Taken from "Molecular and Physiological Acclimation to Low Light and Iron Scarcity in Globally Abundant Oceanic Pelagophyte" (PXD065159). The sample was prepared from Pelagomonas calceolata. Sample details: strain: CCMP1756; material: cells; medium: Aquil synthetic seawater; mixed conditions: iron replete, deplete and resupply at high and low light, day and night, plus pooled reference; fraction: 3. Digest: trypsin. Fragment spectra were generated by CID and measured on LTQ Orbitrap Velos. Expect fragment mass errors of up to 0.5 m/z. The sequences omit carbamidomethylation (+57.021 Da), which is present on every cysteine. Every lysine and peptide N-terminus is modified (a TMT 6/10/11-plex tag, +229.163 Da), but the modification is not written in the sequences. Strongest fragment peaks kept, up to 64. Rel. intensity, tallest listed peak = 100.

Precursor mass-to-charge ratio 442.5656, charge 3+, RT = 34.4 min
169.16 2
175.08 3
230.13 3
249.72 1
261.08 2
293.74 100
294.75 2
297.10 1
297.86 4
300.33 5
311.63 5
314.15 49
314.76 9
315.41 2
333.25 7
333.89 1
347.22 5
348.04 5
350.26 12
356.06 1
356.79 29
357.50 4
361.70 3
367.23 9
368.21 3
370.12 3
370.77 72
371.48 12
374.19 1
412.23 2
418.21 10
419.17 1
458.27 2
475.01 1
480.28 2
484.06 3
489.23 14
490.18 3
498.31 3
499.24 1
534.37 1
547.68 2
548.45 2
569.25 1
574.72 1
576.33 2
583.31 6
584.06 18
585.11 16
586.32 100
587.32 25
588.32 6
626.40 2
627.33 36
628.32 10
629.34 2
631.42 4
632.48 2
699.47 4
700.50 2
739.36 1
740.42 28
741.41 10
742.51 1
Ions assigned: 175.08 y1; 418.21 y3; 489.23 y4; 586.32 y5; 293.74 y5 2+; 699.47 y6; 350.26 y6 2+; 367.23 b1; 498.31 b2; 627.33 b3; 314.15 b3 2+; 740.42 b4; 370.77 b4 2+; 576.33 b8 2+; 368.21 b1 isotope; 419.17 y3 isotope; 490.18 y4 isotope; 499.24 b2 isotope; 587.32 y5 isotope; 628.32 b3 isotope; 700.50 y6 isotope; 741.41 b4 isotope
Suggested sequence: HMEIPAQDR (very strong)
Modifications: only the fixed ones | Formula: C53[13C]4H93N16[15N]O17S | Theoretical neutral mass: 1324.6761 Da | Precursor mass error: -0.8 ppm | Intensity explained: 73% | Bonds covered: 7 of 8 | Protein match: GS catalytic domain-containing protein (PECAL_1P07940, A0A8J2S3P4) | Protein positions: 456-464 | Precursor neutral mass: 1324.675 Da | Order not shown by the fragments: Q7-D8